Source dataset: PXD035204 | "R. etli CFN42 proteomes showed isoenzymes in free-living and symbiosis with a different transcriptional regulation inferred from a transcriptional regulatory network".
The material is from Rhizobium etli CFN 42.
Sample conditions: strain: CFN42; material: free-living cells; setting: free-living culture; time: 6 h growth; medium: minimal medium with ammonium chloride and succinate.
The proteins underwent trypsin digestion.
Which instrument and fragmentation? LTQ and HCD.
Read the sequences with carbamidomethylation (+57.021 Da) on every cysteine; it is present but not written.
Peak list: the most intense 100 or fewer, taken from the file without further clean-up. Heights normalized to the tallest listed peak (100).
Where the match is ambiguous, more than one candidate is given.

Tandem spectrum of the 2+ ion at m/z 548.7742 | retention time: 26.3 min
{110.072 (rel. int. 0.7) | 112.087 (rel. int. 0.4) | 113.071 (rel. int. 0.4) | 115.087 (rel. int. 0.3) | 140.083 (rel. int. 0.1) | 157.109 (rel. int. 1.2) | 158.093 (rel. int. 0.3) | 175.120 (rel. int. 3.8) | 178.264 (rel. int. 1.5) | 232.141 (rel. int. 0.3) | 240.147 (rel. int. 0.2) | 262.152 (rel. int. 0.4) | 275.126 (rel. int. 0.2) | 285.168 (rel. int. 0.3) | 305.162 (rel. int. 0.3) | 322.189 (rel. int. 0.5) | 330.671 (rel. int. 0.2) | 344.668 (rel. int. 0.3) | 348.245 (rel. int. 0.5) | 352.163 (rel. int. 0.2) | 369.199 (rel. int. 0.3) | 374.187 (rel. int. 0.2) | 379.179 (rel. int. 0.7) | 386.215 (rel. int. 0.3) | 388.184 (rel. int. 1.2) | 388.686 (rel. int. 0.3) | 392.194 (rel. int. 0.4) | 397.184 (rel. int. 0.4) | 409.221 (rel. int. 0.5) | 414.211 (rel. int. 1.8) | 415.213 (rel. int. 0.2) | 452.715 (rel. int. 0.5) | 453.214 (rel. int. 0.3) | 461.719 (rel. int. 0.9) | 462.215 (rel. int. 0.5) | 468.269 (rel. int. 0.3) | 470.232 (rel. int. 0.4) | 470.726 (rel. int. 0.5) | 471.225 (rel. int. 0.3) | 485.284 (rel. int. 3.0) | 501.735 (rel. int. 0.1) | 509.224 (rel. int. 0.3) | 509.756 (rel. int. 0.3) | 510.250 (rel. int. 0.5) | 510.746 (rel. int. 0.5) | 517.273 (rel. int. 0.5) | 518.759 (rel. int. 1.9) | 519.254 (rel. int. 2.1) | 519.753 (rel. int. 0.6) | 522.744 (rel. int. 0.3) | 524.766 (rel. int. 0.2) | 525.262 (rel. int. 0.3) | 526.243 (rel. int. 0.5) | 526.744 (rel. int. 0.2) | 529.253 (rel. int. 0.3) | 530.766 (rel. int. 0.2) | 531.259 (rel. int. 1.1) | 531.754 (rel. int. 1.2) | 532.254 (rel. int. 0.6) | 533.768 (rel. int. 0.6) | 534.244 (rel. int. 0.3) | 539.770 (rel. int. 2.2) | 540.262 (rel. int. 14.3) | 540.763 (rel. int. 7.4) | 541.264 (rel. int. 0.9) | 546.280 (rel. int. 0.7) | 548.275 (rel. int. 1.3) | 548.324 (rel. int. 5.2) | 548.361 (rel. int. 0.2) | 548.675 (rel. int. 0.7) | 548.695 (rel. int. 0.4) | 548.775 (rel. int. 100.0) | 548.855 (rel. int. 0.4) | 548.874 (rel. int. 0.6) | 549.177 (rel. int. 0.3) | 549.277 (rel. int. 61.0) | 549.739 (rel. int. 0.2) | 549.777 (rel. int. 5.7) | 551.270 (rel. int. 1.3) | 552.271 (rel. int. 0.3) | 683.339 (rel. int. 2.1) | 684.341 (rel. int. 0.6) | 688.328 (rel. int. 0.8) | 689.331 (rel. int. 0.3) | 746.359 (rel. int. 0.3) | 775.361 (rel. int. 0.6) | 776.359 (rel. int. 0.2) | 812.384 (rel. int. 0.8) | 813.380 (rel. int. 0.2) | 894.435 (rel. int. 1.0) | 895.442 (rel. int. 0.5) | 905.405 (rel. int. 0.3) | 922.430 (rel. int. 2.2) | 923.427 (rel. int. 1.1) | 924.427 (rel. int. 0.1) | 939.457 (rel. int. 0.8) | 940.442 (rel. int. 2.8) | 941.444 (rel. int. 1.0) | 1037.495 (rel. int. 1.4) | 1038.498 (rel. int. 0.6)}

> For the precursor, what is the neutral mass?
Subtract 1.00728 from the m/z and multiply the result by 2: 1095.534 Da.

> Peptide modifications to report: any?
The answer is no.

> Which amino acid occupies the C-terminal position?
R, that is, arginine.

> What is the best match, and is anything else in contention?
RQEHHSFR (prob. 99%)

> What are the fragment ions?
175.120 [y1+ +R]; 322.189 [y2+ +F]; 409.221 [y3+ +S]; 546.280 [y4+ +H]; 683.339 [y5+ +H]; 812.384 [y6+ +E]; 940.442 [y7+ +Q]; 470.726 [y7++]; 285.168 [b2+ +RQ]; 414.211 [b3+ +E]; 551.270 [b4+ +H]; 688.328 [b5+ +H]; 344.668 [b5++]; 775.361 [b6+ +S]; 388.184 [b6++]; 922.430 [b7+ +F]; 461.719 [b7++]; 157.109 [y1-H2O+]; 158.093 [y1-NH3+]; 305.162 [y2-NH3+]; 392.194 [y3-NH3+]; 529.253 [y4-NH3+]; 462.215 [y7-NH3++]; 397.184 [b3-NH3+]; 534.244 [b4-NH3+]; 379.179 [b6-H2O++]; 905.405 [b7-NH3+]; 452.715 [b7-H2O++]; 386.215 [a3+]; 894.435 [a7+]; 539.770 [p-H2O++]; 540.262 [p-NH3++]; 548.775 [p++]; 275.126 [internal HH]; 509.224 [internal HHSF]; 110.072 [imm. H]; 112.087 [imm. R-NH3]; 388.686 [b6++ isotope]; 415.213 [b3+ isotope]; 453.214 [b7-H2O++ isotope]; 471.225 [y7++ isotope]; 540.763 [p-NH3++ isotope]; 541.264 [p-NH3++ 2nd isotope]; 552.271 [b4+ isotope]; 684.341 [y5+ isotope]; 689.331 [b5+ isotope]; 776.359 [b6+ isotope]; 813.380 [y6+ isotope]; 895.442 [a7+ isotope]; 923.427 [b7+ isotope]; 924.427 [b7+ 2nd isotope]; 941.444 [y7+ isotope]

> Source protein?
Beta-xylosidase protein (xynA, Q2K7F6), residues 382 to 389.

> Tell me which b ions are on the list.
b2, b3, b4, b5, b6 and b7.

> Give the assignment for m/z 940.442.
m/z 940.442 is due to y7+, that is, the last 7 residues (QEHHSFR), charge 1+.

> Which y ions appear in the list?
y1, y2, y3, y4, y5, y6 and y7.